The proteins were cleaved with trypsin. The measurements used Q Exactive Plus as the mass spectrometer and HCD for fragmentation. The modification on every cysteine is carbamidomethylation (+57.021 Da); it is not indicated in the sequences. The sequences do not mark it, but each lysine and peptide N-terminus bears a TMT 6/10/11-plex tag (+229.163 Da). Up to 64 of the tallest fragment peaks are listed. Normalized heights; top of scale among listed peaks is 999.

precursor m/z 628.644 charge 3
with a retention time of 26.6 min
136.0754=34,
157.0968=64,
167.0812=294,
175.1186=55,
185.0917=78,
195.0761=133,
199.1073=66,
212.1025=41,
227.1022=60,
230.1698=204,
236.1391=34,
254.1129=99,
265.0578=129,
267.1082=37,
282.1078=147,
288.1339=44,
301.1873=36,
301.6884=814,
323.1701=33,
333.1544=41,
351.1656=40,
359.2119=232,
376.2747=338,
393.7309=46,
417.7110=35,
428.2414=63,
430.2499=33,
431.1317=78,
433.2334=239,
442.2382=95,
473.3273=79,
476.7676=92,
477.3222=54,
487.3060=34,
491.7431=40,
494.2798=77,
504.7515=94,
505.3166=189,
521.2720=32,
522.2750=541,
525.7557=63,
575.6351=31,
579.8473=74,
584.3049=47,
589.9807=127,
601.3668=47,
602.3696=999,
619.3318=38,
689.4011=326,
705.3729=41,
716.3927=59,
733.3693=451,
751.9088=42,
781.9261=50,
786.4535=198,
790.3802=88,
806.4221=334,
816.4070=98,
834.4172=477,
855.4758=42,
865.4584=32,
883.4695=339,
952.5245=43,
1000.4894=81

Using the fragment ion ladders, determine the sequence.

Precursor record: m/z 628.644 | charge 3+ | neutral mass 1882.910 Da.

We read the y series from the C-terminus, starting from water plus a proton (19.018):
y1 376.2747: +357.2569 = K(+229.16)
y2 505.3166: +129.0419 = E
y3 602.3696: +97.0530 = P
y4 689.4011: +87.0315 = S
y5 786.4535: +97.0524 = P
Mass difference, last y ion to MH+: 1097.46 = unidentified residues

Stepping through the b ions from the N-terminus, beginning from a proton (1.007):
b1 359.2119: +358.2046 = E with the terminal +229.16
b2 522.2750: +163.0631 = Y
b3 619.3318: +97.0568 = P
b4 733.3693: +114.0375 = N
b5 834.4172: +101.0479 = T

Across the two ladders, b 834.4172 to the complement of y 786.4535: 264.05 = unidentified residues

The steps fix EYPNT[264.05]PSPEK, where a mass stands for residues that they leave open.

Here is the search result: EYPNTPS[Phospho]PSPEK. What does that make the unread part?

264.05: PS[Phospho], 264.051 by calculation
Total: 1882.912 Da calculated, 1882.910 Da from the precursor.

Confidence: 99%
Marked peaks: immonium Y at 136.0754 | internal-PS-CO at 157.0968 | internal-PS-H2O at 167.0812 | internal-PS at 185.0917 | internal-TP at 199.1073 | internal-PN at 212.1025 | internal-PE at 227.1022 | tag ion at 230.1698 | internal-PS[Phospho] at 265.0578 | y3²⁺ at 301.6884 | b1 at 359.2119 | y1 at 376.2747 | y5²⁺ at 393.7309 | y6-H3PO4²⁺ at 428.2414 | y7-H3PO4²⁺ at 476.7676 | y2-H2O at 487.3060 | a2 at 494.2798 | y2 at 505.3166 | b2 at 522.2750 | y7²⁺ at 525.7557 | y3 at 602.3696 | b3 at 619.3318 | y4 at 689.4011 | a4 at 705.3729 | b4 at 733.3693 | y5 at 786.4535 | a5 at 806.4221 | b5-H2O at 816.4070 | b5 at 834.4172 | y6-H3PO4 at 855.4758 | y7-H3PO4 at 952.5245 | b7-H3PO4 at 1000.4894